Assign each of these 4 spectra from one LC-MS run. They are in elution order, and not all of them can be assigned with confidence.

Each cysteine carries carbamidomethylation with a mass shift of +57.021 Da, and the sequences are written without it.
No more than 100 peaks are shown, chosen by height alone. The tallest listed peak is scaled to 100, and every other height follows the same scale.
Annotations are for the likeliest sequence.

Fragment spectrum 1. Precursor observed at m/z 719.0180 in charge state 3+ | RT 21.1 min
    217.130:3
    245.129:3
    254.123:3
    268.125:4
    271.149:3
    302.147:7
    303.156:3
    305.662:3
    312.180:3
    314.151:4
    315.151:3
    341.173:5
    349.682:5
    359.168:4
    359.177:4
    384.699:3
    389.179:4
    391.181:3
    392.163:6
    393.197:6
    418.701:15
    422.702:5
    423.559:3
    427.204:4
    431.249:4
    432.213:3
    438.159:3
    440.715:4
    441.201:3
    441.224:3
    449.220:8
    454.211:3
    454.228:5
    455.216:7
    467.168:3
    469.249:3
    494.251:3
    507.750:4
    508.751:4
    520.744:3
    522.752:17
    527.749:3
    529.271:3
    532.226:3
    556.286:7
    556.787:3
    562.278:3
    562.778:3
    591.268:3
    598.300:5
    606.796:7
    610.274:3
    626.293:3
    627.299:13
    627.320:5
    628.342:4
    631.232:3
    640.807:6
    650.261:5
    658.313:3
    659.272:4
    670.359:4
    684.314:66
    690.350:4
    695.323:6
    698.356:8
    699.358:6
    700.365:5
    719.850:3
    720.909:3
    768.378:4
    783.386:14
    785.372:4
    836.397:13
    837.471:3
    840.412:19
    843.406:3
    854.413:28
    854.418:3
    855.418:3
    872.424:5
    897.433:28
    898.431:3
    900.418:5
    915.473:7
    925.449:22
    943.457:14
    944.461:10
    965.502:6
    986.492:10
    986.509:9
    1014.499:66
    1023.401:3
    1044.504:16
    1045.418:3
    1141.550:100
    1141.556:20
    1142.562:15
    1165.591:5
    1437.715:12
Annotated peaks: nothing assigned
Peptide candidates: unidentified

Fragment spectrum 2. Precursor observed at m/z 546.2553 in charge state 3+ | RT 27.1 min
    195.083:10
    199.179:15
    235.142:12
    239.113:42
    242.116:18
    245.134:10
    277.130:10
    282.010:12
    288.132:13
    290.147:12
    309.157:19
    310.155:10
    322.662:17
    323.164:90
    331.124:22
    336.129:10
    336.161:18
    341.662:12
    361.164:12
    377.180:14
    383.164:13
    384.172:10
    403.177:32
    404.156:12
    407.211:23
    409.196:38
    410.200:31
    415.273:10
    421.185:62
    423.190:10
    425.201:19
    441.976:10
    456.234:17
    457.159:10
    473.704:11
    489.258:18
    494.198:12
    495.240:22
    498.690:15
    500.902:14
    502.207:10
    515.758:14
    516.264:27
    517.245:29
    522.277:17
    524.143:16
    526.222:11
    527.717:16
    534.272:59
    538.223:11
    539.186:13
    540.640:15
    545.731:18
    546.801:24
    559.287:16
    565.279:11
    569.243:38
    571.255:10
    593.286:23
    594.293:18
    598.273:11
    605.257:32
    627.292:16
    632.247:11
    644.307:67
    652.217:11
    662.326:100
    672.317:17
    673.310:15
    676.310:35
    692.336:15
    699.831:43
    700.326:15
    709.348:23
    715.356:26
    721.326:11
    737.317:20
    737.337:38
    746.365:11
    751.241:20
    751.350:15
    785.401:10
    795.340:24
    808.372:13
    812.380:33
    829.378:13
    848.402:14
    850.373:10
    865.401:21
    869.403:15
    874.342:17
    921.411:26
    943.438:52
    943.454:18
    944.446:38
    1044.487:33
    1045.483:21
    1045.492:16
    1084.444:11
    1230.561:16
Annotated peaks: nothing assigned
Peptide candidates: no reliable match

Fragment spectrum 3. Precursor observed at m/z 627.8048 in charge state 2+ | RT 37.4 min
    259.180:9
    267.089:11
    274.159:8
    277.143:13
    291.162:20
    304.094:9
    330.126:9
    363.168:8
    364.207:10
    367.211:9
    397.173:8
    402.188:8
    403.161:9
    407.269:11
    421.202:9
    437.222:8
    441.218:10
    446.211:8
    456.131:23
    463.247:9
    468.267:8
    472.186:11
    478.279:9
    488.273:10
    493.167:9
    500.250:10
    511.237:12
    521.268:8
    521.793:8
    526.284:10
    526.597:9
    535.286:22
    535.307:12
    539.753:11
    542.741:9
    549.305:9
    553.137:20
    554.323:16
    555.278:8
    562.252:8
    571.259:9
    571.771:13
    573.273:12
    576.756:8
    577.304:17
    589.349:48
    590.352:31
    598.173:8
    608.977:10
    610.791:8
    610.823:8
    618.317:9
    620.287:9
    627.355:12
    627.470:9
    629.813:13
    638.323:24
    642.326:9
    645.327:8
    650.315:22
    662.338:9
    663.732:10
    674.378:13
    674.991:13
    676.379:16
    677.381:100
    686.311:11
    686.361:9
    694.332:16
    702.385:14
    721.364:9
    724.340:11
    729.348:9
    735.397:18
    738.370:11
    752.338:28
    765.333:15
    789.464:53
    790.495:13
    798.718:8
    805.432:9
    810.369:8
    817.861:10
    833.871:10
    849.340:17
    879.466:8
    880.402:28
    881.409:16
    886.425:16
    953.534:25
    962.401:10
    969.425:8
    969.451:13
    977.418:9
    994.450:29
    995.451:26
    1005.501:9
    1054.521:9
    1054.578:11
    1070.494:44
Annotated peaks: 407.269 y3 | 562.252 y9-H2O^2 | 571.259 y9^2 | 620.287 y5-NH3 | 752.338 y6 | 880.402 y7 | 881.409 y7 iso1 | 977.418 y8-NH3 | 994.450 y8 | 995.451 y8 iso1
Peptide candidates:
1) LFNQDDDLFK: fairly high
Bond coverage: 5 of 9
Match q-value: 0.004

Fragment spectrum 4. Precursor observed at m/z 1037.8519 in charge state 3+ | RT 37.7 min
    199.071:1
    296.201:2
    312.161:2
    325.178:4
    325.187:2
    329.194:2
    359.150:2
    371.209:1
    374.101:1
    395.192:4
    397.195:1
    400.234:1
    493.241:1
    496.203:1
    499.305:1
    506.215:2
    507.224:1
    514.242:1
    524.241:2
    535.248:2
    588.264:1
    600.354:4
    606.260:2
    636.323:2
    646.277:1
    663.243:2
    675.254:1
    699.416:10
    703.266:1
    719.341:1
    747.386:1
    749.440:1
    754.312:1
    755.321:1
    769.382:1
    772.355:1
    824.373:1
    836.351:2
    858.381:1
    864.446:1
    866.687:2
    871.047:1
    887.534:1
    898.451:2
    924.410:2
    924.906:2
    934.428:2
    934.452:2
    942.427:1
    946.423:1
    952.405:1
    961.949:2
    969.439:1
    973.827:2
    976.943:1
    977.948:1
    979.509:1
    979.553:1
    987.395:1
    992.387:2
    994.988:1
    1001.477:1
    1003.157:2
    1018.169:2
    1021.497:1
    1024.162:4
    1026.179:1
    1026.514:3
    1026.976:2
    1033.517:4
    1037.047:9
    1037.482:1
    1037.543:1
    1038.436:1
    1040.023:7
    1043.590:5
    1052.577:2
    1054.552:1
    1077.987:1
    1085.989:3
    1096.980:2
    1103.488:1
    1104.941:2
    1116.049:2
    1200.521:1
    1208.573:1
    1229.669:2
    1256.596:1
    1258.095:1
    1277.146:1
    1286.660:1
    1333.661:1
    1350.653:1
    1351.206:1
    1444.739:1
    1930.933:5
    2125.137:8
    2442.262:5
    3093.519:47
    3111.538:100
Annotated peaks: nothing assigned
Peptide candidates: no reliable match

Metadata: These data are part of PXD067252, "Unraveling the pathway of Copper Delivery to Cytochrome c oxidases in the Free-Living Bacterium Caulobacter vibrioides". Organism: Caulobacter vibrioides NA1000. The enzyme used for digestion was trypsin. The instrument was timsTOF Pro.